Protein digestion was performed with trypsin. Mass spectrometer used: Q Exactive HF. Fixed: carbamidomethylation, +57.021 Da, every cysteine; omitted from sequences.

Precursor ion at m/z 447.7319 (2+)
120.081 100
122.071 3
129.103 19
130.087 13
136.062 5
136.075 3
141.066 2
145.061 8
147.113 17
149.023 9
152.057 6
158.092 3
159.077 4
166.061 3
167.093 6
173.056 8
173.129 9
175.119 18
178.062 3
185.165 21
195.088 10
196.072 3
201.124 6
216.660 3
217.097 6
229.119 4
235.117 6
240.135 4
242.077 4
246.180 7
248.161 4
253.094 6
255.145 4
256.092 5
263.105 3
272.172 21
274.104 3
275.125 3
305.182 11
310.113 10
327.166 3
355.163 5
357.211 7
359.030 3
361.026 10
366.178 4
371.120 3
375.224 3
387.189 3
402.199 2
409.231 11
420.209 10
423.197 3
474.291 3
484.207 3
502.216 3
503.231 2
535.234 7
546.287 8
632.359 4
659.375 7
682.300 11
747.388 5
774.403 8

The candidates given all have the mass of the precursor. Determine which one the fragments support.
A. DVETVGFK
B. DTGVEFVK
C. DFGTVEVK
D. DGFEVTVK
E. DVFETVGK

DFGTVEVK (C).

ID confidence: 0.98
Ions assigned: imm. F (120.081), y1-H2O (129.103), y1-NH3 (130.087), y1 (147.113), y2 (246.180), b2 (263.105), y3-H2O (357.211), y3 (375.224), int. GTVE (387.189), y4 (474.291), y6 (632.359)